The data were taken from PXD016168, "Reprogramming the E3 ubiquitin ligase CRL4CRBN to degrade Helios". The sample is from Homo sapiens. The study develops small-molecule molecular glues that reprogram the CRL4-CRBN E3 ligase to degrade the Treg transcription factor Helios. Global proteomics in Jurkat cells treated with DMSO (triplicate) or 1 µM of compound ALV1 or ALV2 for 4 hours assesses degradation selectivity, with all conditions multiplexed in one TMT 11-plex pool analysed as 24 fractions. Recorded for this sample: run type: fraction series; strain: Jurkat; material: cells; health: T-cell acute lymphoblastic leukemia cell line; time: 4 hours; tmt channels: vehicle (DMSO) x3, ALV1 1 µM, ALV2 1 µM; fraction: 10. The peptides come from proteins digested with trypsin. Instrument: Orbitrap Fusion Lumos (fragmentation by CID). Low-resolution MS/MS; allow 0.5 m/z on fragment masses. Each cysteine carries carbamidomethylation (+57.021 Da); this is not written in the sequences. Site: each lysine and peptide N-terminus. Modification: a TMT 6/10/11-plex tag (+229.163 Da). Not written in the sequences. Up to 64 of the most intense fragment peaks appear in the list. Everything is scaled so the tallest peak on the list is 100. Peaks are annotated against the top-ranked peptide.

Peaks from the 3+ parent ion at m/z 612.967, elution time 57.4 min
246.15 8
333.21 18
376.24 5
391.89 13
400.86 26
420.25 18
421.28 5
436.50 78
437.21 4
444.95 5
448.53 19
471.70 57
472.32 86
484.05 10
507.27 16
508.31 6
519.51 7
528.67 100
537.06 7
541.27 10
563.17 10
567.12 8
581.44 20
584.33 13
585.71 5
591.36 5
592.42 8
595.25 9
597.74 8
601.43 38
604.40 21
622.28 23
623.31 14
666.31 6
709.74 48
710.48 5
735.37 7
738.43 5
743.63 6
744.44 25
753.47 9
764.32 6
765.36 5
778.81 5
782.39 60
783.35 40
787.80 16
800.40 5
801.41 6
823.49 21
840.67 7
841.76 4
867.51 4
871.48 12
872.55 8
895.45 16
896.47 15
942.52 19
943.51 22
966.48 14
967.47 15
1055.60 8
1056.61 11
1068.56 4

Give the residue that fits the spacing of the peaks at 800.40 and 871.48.
Gap of 71.08 observed, consistent with residue mass 71.04 for alanine (A).

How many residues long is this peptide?
15 amino acid residues.

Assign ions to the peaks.
y2: 246.15
y3: 333.21
y4: 420.25
y5: 507.27
y6: 622.28
y7++: 391.89
y8: 895.45
y8++: 448.53
y9: 966.48
y9++: 484.05
b5: 800.40
b5++: 400.86
b6: 871.48
b6++: 436.50
b7: 942.52
b7++: 471.70
b8: 1055.60
b8++: 528.67
b11++: 709.74
y7-H2O: 764.32
y7 or b5-H2O: 782.39
y4 iso1: 421.28
y5 iso1: 508.31

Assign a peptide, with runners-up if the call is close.
  QGAQWAALCDSSSAR - 99%

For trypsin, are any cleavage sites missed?
Count: 0.

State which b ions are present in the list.
b5, b6, b7, b8 and b11.

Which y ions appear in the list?
y2, y3, y4, y5, y6, y7, y8 and y9.